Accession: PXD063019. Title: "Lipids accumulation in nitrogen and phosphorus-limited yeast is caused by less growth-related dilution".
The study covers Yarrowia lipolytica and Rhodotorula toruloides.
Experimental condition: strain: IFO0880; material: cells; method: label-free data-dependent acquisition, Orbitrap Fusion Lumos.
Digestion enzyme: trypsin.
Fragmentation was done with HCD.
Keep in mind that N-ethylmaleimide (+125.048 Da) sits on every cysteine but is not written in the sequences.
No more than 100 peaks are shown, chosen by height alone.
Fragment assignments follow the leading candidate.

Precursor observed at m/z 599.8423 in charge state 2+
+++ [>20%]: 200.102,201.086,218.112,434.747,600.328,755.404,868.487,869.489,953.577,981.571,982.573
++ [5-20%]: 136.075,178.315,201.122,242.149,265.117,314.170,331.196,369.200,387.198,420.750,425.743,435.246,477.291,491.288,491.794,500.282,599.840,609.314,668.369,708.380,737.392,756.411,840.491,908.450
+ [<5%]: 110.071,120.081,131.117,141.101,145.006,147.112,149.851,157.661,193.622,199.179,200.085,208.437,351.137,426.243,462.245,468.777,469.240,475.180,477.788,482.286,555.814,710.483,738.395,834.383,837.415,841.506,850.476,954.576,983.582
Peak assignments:
mz,ion
218.112,y2 +QA
331.196,y3 +L
387.198,b3 +TER
500.282,b4 +L
668.369,b6 +PA
755.404,b7 +S
868.487,b8 +L
434.747,b8^2+
981.571,b9 +L
491.288,b9^2+
200.102,y2-H2O
201.086,y2-NH3
314.170,y3-NH3
737.392,b7-H2O
369.200,b7-H2O^2+
850.476,b8-H2O
425.743,b8-H2O^2+
482.286,b9-H2O^2+
840.491,a8
953.577,a9
599.840,p^2+
201.122,int(SL)
242.149,int(LQ)
426.243,b8-H2O^2+ iso1
435.246,b8^2+ iso1
491.794,b9^2+ iso1
738.395,b7-H2O iso1
756.411,b7 iso1
869.489,b8 iso1
954.576,a9 iso1
982.573,b9 iso1
983.582,b9 iso2
Peptide candidates:
- TERLPASLLQA: 0.99
Modified residues: none | Elemental formula: C52H91N15O17 | Backbone bonds with an ion: 6 of 10 | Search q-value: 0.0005 | Precursor neutral mass: 1197.670 Da